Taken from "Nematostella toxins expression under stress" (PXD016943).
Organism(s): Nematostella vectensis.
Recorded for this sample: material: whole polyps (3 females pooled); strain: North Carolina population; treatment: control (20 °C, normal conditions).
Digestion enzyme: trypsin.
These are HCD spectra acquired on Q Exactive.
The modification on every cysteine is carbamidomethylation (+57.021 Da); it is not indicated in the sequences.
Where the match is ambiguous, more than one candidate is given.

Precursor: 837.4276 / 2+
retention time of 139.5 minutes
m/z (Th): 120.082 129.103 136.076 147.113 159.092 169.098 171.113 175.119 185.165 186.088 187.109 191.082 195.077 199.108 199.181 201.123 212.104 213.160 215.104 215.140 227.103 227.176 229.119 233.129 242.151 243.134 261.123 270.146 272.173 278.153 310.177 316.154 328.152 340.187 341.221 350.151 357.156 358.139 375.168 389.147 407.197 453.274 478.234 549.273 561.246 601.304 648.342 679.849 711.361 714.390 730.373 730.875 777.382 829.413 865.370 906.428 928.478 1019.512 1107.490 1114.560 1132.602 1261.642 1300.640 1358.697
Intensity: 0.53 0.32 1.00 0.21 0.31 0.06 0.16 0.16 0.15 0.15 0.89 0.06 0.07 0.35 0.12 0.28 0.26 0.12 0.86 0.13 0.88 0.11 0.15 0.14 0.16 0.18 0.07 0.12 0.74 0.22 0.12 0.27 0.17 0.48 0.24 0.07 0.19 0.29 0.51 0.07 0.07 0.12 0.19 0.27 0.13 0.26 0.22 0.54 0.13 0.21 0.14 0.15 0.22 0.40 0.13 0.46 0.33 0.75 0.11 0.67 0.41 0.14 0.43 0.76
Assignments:
* 187.109 = a2
* 215.104 = b2
* 1358.697 = y12
* 1019.512 = y9
* 679.849 = y12 2+
* 340.187 = PEI internal
* 906.428 = y8
* 1132.602 = y10
* 129.103 = y1-H2O
* 316.154 = b3
* 549.273 = y5
* 777.382 = y7
* 648.342 = y6
* 278.153 = y2
* 147.113 = y1
* 478.234 = y4
* 328.152 = TPE internal
* 242.151 = VAA internal
* 730.875 = y13 2+ isotope
* 1261.642 = y11
* 730.373 = y13 2+
* 711.361 = PEILEE internal
* 453.274 = PEIL internal
* 261.123 = y2-NH3
* 407.197 = y3
Plausible peptides:
1. DVTPEILEEVAAEMK | firm, 99%
Molecular formula: C72H120N16O27S; Calculated monoisotopic mass: 1672.8230 Da; Mass error: +10.6 ppm; Intensity explained: 44%; Backbone bonds with an ion: 13 of 14; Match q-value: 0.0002; Source protein: Tropomodulin (NEMVEDRAFT_v1g102755, A7S397); Position in protein: 203-217; Measured neutral mass: 1672.841 Da; Order not shown by the fragments: D1-V2